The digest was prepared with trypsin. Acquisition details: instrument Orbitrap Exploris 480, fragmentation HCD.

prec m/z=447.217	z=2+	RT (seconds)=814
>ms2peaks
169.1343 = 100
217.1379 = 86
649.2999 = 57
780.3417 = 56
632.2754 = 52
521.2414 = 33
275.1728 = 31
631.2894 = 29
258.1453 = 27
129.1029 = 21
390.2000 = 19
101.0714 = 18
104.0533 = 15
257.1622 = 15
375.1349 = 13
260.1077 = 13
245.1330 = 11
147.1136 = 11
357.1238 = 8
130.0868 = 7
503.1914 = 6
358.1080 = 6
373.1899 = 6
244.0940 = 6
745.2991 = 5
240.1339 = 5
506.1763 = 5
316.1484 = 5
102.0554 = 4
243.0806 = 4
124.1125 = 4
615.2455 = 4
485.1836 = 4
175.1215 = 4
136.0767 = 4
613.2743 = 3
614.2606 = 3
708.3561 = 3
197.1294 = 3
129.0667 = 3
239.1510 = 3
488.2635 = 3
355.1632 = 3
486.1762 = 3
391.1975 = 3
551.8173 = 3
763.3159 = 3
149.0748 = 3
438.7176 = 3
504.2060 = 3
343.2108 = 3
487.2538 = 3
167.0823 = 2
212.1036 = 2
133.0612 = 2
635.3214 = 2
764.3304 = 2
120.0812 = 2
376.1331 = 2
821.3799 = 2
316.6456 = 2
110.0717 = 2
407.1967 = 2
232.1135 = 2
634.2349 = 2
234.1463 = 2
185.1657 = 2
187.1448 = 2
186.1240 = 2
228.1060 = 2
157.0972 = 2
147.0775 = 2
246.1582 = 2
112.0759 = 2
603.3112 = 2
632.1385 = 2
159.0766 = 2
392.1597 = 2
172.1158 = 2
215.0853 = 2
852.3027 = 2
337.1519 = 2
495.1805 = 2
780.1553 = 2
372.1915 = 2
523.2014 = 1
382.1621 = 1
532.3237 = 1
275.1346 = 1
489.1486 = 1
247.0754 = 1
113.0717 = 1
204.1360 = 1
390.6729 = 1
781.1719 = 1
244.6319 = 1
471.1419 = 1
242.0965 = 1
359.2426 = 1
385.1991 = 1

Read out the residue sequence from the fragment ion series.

The neutral mass of the precursor (m/z 447.217, 2+) is 892.419 Da.

y ions, from the C-terminus, starting at water plus a proton (19.018):
y1 147.1136: +128.0958 = K
y2 275.1728: +128.0592 = Q
y3 390.2000: +115.0272 = D
y4 521.2414: +131.0414 = M
y5 649.2999: +128.0585 = Q
y6 780.3417: +131.0418 = M
Step from the last y ion to MH+: 113.09 = L/I

We read the b series from the N-terminus, starting from a proton (1.007):
b2 245.1330: +244.1257 = perhaps F + P, or L/I + M (order unknown)
b3 373.1899: +128.0569 = Q

So the match is LMQMDQK, and its mass works out to 892.415 Da. The mass differences alone cannot distinguish L from I.

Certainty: very high
Fragment assignments:
* 217.1379 = a2
* 649.2999 = y5
* 780.3417 = y6
* 632.2754 = y5-NH3
* 521.2414 = y4
* 275.1728 = y2
* 631.2894 = y5-H2O
* 258.1453 = y2-NH3
* 129.1029 = y1-H2O
* 390.2000 = y3
* 101.0714 = Q immonium
* 104.0533 = M immonium
* 257.1622 = y2-H2O
* 375.1349 = QMD internal
* 260.1077 = MQ internal
* 245.1330 = b2
* 147.1136 = y1
* 130.0868 = y1-NH3
* 503.1914 = QMDQ internal
* 373.1899 = b3
* 244.0940 = DQ internal
* 506.1763 = MQMD internal
* 316.1484 = y5-H2O++
* 763.3159 = y6-NH3
* 232.1135 = MQ-CO internal
* 372.1915 = y3-H2O
* 382.1621 = y6-NH3++
* 247.0754 = MD internal
* 390.6729 = y6++